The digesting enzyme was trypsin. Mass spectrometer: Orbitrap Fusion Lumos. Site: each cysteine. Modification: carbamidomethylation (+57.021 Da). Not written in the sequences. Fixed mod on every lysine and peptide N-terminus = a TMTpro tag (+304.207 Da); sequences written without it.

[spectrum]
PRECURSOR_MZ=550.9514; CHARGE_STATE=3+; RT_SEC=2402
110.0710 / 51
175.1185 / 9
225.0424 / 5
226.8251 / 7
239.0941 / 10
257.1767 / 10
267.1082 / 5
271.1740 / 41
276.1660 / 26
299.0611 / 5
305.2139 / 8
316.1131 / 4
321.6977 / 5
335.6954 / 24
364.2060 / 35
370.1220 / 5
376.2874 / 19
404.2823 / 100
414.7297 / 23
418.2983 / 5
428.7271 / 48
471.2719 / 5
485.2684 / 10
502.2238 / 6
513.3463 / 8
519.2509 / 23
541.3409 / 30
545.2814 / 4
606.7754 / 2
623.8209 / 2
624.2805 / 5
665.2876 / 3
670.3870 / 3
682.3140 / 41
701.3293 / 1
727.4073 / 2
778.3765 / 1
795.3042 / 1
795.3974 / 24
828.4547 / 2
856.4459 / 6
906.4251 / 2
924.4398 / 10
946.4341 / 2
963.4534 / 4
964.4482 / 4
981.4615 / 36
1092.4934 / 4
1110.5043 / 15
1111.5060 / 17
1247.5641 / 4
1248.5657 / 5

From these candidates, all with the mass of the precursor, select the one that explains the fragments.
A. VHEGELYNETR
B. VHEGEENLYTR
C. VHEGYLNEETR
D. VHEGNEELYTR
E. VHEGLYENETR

Answer: A
Ion types: b and y; matched: 21 for A, 17 for B, 15 for C, 14 for D and 16 for E.

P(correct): 99%
Marked peaks: {"110.0710": "imm H", "175.1185": "y1", "267.1082": "HE internal", "271.1740": "b2^2", "276.1660": "y2", "305.2139": "whole tag", "316.1131": "EGE internal", "335.6954": "b3^2", "364.2060": "b4^2", "376.2874": "a1", "404.2823": "b1", "428.7271": "b5^2", "485.2684": "b6^2", "502.2238": "y4-17", "513.3463": "a2", "519.2509": "y4", "541.3409": "b2", "623.8209": "b8^2", "624.2805": "y10^2", "665.2876": "y5-17", "670.3870": "b3", "682.3140": "y5", "727.4073": "b4", "778.3765": "y6-17", "795.3974": "y6", "828.4547": "a5", "856.4459": "b5", "906.4251": "y7-18", "924.4398": "y7", "963.4534": "y8-18", "964.4482": "y8-18 isotope", "981.4615": "y8", "1092.4934": "y9-18", "1110.5043": "y9", "1111.5060": "y9 isotope", "1247.5641": "y10", "1248.5657": "y10 isotope"}